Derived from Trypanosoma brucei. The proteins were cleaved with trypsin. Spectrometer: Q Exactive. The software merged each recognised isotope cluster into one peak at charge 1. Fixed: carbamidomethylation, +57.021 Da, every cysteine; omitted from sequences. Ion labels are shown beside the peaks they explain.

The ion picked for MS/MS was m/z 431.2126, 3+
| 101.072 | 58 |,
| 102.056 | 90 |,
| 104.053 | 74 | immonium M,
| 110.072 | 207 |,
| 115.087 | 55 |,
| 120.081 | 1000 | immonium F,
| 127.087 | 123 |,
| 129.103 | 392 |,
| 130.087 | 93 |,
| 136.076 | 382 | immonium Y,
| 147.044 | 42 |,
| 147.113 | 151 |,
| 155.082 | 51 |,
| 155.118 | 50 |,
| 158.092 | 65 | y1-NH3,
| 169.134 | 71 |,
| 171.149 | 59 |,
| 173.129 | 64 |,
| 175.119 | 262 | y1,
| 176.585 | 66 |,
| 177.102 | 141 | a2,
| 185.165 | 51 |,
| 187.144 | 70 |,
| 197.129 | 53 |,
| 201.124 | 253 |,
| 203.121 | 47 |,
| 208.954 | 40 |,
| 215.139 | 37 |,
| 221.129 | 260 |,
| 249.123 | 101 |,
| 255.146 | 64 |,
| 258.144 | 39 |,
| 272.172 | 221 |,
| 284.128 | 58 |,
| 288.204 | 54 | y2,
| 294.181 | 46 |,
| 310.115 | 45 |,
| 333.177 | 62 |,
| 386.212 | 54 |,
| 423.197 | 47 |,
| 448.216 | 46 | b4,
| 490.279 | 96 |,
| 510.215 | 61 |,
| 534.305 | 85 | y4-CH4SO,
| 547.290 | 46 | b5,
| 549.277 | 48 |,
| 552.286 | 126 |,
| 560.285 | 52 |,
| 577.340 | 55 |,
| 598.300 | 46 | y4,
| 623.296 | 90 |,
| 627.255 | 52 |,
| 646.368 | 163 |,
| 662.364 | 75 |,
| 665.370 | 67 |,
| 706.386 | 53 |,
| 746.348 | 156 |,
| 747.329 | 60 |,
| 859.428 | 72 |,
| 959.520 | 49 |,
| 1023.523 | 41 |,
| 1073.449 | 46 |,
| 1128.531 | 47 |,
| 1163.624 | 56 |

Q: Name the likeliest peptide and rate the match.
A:
1. GFKDVM[Oxidation]YM[Oxidation]LR, probability 99%

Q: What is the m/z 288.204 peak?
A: m/z: 288.204 | Ion: y2 | Description: the last 2 residues (LR), charge 1+

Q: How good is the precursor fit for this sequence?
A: The calculated m/z equals 431.2106; accordingly, the error equals +4.6 ppm.

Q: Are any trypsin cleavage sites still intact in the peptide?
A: Uncut after K3; total 1.

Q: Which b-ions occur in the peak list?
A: b4 and b5.